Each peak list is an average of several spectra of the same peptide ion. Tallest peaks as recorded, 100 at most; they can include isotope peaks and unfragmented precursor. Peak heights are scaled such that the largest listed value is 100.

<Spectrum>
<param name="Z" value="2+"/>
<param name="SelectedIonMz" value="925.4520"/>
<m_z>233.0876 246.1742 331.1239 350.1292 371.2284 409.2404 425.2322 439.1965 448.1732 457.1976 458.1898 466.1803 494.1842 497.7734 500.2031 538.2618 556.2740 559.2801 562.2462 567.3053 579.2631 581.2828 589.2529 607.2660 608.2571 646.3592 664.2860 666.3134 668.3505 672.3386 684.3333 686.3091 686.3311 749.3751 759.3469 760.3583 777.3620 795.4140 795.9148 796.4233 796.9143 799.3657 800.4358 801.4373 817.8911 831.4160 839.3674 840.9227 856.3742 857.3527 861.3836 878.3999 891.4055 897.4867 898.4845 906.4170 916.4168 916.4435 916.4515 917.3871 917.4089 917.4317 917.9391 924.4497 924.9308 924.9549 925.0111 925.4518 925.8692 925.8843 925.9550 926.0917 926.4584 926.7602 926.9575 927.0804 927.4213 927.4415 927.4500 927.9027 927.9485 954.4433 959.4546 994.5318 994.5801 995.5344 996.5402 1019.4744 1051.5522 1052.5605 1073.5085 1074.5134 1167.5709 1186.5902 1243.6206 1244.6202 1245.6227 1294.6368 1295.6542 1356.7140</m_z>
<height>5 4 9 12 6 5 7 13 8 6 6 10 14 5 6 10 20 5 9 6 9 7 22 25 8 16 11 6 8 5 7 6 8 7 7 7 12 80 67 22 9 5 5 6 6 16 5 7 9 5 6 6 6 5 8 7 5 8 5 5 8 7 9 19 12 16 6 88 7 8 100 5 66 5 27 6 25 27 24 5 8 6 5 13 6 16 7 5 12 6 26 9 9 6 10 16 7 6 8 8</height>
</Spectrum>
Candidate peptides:
1. GSADYIGINQYTASYVK: 99%
Elemental formula: C83H124N20O28 | Bonds covered: 12 of 16
Peaks accounted for: y2 246.1742; b4 331.1239; int(ADY) 350.1292; y3 409.2404; a5 466.1803; b5 494.1842; y5 567.3053; a6 579.2631; b6-H2O 589.2529; b6 607.2660; b7 664.2860; y6 668.3505; a8 749.3751; b8-H2O 759.3469; b8-H2O isotope 760.3583; b8 777.3620; y14^2+ 817.8911; y7 831.4160; b9 891.4055; parent-H2O^2+ 916.4435; parent^2+ 925.4518; parent^2+ isotope 925.9550; parent^2+ 2nd isotope 926.4584; parent^2+ 3rd isotope 926.9575; y8 959.4546; b10 1019.4744; y9 1073.5085; y9 isotope 1074.5134; y10 1186.5902; y11 1243.6206; y12 1356.7140

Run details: Organism: Zea mays. Ion dissociation was performed by CID.